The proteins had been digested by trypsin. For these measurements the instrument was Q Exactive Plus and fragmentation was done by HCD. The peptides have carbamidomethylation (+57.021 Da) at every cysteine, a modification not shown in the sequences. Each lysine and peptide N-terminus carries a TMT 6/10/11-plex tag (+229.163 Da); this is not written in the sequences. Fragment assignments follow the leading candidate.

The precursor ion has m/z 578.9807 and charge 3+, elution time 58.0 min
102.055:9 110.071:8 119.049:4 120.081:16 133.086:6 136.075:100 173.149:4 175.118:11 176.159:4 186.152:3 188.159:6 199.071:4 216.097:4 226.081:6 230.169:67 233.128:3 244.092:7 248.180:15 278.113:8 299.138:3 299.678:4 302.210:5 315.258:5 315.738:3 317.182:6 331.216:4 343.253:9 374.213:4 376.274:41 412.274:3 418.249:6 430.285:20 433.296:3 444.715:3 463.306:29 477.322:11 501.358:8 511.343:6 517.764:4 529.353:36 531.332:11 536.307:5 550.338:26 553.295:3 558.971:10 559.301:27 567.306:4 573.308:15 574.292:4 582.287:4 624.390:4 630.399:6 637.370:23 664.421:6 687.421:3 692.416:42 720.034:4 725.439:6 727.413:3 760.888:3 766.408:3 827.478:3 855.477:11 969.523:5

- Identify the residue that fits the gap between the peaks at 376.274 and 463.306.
  Gap: 87.032 | Match: serine (S) | Residue mass: 87.032

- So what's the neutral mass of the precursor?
  By the relation M = (m/z − 1.00728) × 3, M is 1733.920 Da.

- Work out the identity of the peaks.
  102.055 = immonium E | 136.075 = immonium Y | 216.097 = int(NE-CO) | 226.081 = int(NE-H2O) | 230.169 = intact tag | 244.092 = int(NE) | 278.113 = int(YN) | 315.258 = a1 | 343.253 = b1 | 376.274 = y1 | 412.274 = b2-H2O | 430.285 = b2 | 463.306 = y2 | 501.358 = a3 | 511.343 = b3-H2O | 529.353 = b3 | 550.338 = y3 | 573.308 = precursor-NH3 3+ | 637.370 = y4 | 664.421 = a4 | 692.416 = b4 | 766.408 = y5 | 827.478 = a5 | 855.477 = b5 | 969.523 = b6

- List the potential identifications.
  ISVYYNESSSK, confident

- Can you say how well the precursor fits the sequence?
  Since the calculated m/z is 578.9820, the error works out to -2.2 ppm.

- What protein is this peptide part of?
  Tubulin beta-6 chain (Tubb6, Q922F4), residues 47 to 57.

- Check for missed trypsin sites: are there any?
  Missed sites: 0.

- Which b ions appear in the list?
  b1, b2, b3, b4, b5 and b6.